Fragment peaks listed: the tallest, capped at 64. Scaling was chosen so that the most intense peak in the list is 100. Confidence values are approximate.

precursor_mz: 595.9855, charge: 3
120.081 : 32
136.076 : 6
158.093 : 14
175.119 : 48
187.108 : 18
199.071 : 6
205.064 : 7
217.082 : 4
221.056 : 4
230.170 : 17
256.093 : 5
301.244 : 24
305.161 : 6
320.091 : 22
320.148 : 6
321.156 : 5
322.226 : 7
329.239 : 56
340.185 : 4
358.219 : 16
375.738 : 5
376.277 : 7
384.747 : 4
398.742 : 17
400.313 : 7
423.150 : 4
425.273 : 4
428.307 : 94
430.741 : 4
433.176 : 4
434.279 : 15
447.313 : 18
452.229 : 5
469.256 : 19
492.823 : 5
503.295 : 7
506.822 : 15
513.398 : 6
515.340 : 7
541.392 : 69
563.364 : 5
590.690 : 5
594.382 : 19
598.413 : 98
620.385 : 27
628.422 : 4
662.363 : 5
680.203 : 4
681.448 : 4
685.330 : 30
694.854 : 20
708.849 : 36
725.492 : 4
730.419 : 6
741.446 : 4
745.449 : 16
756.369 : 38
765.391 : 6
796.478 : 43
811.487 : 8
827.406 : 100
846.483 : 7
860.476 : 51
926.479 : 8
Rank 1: (tmt)-VVIGM(ox)DVAASEFFR, secure, 99%
Modifications: a TMT 6/10/11-plex tag on the N-terminus and oxidation on M5 | Chemical formula: C78[13C]4H129N18[15N]O23S | Error: +0.7 ppm | Intensity explained: 71% | Bonds covered: 11 of 13 | Precursor neutral mass: 1784.935 Da | Order not shown by the fragments: S10-E11
Peak assignments: 827.406 y7+, 598.413 b4+, 428.307 b2+, 541.392 b3+, 329.239 b1+, 860.476 b6+, 175.119 y1+, 796.478 b6-CH4SO+, 756.369 y6+, 120.081 immonium F, 685.330 y5+, 301.244 a1+, 320.091 int GM(ox)D, 469.256 y3+, 230.170 intact tag, 745.449 b5+, 158.093 y1-NH3+, 926.479 y8+, 205.064 int GM(ox), 400.313 a2+, 513.398 a3+, 199.071 int SE-H2O, 305.161 y2-NH3+, 452.229 y3-NH3+, 217.082 int SE, 433.176 int IGM(ox)D, 681.448 b5-CH4SO+

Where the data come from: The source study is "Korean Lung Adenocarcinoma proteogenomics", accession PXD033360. Species: Homo sapiens. Conditions of this sample: material: lung tissue; clinical group: never-smoker lung adenocarcinoma without EGFR or ALK alteration; extract: tryptic peptides, high-pH reversed-phase fraction, global proteome; fraction: 4. Digestion protease: trypsin. Run on Q Exactive, fragmented with HCD.